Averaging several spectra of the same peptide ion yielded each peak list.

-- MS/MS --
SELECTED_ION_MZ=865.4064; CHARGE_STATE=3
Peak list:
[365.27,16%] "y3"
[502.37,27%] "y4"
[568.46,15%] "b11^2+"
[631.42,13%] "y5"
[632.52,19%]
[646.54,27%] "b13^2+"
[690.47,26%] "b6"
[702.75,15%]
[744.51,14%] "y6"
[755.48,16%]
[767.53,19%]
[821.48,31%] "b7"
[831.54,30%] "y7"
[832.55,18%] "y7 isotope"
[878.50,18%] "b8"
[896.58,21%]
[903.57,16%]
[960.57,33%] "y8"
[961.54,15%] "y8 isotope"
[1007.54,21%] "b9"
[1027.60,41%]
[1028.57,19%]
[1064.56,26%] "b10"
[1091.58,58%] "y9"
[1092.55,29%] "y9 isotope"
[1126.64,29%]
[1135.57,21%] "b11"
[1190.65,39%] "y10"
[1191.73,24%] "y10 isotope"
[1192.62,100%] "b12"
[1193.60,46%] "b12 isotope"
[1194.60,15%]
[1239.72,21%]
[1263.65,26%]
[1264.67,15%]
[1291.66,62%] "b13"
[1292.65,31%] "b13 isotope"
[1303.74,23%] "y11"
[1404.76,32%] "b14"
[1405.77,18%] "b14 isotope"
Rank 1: DRDGFVMGEGAGVLVMESLEHAM[+15.9949]K 99%
Intensity explained: 75% | Bond coverage: 16 of 23 | Order not shown by the fragments: D1-V6, A22-K24

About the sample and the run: Organism: Zea mays. Fragmentation: HCD. Fragment m/z values are accurate only to about 0.5.